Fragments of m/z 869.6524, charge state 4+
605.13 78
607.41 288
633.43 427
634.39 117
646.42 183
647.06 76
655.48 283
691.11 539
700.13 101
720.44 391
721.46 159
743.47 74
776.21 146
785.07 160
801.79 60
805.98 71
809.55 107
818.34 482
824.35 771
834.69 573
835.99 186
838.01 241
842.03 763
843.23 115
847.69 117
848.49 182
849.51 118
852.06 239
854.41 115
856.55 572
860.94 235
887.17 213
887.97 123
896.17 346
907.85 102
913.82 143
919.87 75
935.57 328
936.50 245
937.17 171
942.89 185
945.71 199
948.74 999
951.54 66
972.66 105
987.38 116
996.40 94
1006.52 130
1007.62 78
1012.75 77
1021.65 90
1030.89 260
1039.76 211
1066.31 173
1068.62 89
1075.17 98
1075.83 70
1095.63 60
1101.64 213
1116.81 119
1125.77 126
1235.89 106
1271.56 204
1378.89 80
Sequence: (tmt)-DVYPSC(cam)SSTTASTVGNSSSHNTASQSPDFVR
Probability correct: 90%
Next best: -
Calculated monoisotopic mass: 3474.5797 Da; Intensity explained: 31%; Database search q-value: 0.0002; Protein match: F-box only protein 38 (FBXO38, Q6PIJ6); Neutral mass: 3474.580 Da
Ion assignments:
607.41	b3
633.43	y5
634.39	y5+i
720.44	y6
721.46	y6+i
743.47	b12(2+)
848.49	y7
849.51	y7+i
896.17	y17(2+)
935.57	y8
936.50	y8+i
945.71	y18(2+)
951.54	b6
972.66	b17(2+)
996.40	y19(2+)
1006.52	y9
1007.62	y9+i
1039.76	y20(2+)
1075.17	y21(2+)
1125.77	y22(2+) or b8
1235.89	b22(2+)
1271.56	b23(2+)
1378.89	b25(2+)

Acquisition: The sample material stems from Homo sapiens. Recorded for this sample: run type: fraction series; strain: Jurkat; material: cells; health: T-cell acute lymphoblastic leukemia cell line; time: 4 hours; tmt channels: vehicle (DMSO) x3, ALV1 1 µM, ALV2 1 µM; fraction: 15. The sample was digested using trypsin. Measured on Orbitrap Fusion Lumos (CID). Fragment m/z values are accurate only to about 0.5.